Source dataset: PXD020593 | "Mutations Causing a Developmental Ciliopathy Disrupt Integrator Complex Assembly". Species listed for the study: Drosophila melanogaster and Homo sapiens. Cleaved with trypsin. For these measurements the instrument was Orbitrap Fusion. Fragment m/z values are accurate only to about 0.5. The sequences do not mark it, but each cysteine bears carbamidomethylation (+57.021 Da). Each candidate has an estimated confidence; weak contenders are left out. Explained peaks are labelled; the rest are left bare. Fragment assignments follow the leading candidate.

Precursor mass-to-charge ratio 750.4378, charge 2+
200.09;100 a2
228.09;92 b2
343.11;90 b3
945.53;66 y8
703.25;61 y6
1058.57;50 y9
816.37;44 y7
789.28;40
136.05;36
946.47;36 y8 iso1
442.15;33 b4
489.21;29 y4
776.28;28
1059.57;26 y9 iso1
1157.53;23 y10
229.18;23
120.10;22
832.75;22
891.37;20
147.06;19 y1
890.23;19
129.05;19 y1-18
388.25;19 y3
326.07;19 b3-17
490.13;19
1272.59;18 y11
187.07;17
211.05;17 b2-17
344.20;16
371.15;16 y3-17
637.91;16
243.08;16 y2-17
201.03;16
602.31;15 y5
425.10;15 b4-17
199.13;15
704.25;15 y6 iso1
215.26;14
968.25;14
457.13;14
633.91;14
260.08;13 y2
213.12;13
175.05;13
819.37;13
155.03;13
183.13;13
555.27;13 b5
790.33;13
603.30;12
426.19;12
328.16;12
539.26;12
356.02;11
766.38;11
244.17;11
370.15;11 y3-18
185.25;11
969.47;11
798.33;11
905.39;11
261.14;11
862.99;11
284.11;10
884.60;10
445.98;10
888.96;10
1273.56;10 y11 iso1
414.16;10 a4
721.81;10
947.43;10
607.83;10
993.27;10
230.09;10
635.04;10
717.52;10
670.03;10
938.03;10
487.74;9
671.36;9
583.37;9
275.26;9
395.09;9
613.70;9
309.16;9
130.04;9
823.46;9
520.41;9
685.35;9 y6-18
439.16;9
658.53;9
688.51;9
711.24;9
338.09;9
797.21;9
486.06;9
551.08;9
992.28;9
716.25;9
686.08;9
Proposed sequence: NLDVLEITLTQLK
Estimated confidence: 0.99
Modified residues: none; Elemental formula: C67H118N16O22; Mass error: +0.3 ppm; Matched intensity: 50%; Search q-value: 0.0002; Organism: Drosophila melanogaster; Order not shown by the fragments: N1-L2